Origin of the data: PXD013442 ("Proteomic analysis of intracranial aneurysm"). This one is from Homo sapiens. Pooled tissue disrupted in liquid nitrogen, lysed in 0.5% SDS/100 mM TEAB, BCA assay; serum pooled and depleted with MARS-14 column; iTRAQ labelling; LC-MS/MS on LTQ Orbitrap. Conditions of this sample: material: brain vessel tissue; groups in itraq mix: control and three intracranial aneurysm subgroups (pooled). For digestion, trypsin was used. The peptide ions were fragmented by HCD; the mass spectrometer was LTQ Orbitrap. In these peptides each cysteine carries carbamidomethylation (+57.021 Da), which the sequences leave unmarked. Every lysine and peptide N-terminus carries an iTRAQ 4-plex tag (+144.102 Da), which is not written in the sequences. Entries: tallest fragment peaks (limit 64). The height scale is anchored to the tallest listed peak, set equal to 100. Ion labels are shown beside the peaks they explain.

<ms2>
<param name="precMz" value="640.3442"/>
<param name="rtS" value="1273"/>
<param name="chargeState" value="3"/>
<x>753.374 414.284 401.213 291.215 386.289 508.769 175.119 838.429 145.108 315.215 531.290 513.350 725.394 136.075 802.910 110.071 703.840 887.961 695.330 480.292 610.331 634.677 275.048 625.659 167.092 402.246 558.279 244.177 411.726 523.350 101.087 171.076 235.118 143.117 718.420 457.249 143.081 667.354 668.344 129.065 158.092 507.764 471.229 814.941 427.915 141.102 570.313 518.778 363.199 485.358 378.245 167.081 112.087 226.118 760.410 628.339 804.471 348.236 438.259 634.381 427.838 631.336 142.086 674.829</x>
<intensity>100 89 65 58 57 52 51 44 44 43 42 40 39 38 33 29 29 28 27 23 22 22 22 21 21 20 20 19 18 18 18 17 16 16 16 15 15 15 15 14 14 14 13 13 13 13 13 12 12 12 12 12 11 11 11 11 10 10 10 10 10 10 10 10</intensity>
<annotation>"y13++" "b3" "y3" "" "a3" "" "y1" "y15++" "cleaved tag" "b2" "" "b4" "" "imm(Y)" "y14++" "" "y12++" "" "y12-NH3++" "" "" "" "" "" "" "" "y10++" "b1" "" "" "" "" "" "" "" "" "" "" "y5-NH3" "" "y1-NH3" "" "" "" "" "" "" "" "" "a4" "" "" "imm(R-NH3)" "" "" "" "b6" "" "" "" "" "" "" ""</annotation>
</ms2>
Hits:
- VAVVQYSGTGQQRPER (highly likely, 90%)
Theoretical neutral mass: 1918.0143 Da
Cleavages seen: 7 of 15
Protein's organism: Homo sapiens
Residues the ladder does not order: Q5-Y6, S7-R13, P14-E15